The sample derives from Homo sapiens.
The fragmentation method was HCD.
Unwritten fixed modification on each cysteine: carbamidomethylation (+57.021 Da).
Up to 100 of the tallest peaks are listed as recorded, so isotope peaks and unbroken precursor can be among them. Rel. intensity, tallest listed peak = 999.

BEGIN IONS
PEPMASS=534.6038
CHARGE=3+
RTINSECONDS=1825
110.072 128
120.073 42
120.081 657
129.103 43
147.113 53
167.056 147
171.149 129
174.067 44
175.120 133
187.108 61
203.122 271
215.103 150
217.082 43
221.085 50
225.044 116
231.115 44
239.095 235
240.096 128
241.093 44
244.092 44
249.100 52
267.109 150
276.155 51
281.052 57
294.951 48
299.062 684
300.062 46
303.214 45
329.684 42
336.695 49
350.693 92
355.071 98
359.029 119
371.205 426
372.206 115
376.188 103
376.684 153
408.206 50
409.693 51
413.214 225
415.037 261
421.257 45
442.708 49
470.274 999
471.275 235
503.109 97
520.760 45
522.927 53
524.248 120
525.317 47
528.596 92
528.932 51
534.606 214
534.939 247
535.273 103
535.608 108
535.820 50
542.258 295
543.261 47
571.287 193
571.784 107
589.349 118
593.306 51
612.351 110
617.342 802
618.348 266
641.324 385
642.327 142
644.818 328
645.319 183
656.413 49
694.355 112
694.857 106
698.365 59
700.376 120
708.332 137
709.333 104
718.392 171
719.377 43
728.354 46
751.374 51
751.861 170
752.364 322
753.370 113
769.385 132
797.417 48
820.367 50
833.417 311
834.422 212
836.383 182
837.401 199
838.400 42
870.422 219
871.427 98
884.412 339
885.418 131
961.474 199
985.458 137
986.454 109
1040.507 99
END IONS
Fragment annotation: 110.07 is imm H, 120.08 is imm F, 129.10 is y1-H2O, 147.11 is y1, 187.11 is internal VD-CO, 215.10 is internal VD, 217.08 is internal TD, 244.09 is internal DQ, 249.10 is internal EH-H2O, 267.11 is internal EH, 276.16 is y2, 350.69 is b6-H2O²⁺, 371.21 is b3, 372.21 is b3+i, 376.19 is y6-H2O²⁺, 376.68 is y6-NH3²⁺, 408.21 is b7-H2O²⁺, 413.21 is y3, 442.71 is y7²⁺, 470.27 is b4, 471.28 is b4+i, 524.25 is y4-H2O, 528.60 is precursor-H2O³⁺, 528.93 is precursor-H2O³⁺+i, 534.61 is precursor³⁺, 534.94 is precursor³⁺+i, 535.27 is precursor³⁺+2i, 535.61 is precursor³⁺+3i, 542.26 is y4, 543.26 is y4+i, 589.35 is a5, 617.34 is b5, 618.35 is b5+i, 641.32 is y5, 642.33 is y5+i, 700.38 is b6-H2O, 718.39 is b6, 728.35 is b12²⁺, 751.37 is y6-H2O, 752.36 is y6-NH3, 753.37 is y6-NH3+i, 769.39 is y6, 833.42 is b7, 834.42 is b7+i, 884.41 is y7, 885.42 is y7+i, 961.47 is b8, 985.46 is y8, 986.45 is y8+i
Best candidate: RVDVFTDQVEHEK (0.99)
PTMs: none; Elemental formula: C69H108N20O24; Calculated monoisotopic mass: 1600.7845 Da; Mass error: +3.1 ppm; Share of listed intensity explained: 61%; Cleavages seen: 10 of 12; Source protein: E3 ubiquitin-protein ligase TRIM31 (TRIM31, Q9BZY9); Protein positions: 166-178; Protein's organism: Homo sapiens